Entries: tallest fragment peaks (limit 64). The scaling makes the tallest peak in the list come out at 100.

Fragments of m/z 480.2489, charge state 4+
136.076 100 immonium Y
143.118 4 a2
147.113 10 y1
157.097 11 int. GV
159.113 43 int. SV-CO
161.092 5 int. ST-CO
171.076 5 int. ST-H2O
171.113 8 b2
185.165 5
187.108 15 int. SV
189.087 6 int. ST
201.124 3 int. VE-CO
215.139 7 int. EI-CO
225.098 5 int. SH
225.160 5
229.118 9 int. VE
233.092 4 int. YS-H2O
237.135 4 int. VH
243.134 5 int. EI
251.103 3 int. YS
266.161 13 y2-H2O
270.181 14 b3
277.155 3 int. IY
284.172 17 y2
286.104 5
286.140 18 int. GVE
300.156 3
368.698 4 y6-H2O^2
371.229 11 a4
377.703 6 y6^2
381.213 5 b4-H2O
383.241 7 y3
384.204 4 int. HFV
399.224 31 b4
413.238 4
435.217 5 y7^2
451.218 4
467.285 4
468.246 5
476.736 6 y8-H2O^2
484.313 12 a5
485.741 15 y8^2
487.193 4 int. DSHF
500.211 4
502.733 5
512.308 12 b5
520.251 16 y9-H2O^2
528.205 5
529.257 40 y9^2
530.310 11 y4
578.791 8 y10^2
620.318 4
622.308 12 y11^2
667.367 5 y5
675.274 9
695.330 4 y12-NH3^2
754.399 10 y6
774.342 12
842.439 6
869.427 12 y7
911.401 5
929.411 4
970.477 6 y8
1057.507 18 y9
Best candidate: LGVEIYSVSTDSHFVHK 99%
Formula: C87H132N22O27 | Precursor mass error: +1.7 ppm | Bond coverage: 15 of 16 | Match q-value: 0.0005 | Species: Thermoclostridium stercorarium | Residues whose order the peaks leave open: L1-G2

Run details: Experimental condition: organism: SEM1b microbial consortium (Ruminiclostridium thermocellum, Coprothermobacter proteolyticus, Methanothermobacter thermautotrophicus and others); material: cells from culture; medium: spruce cellulose medium; time: 13 h. Protease for the digest: trypsin. Acquired on Q Exactive with HCD.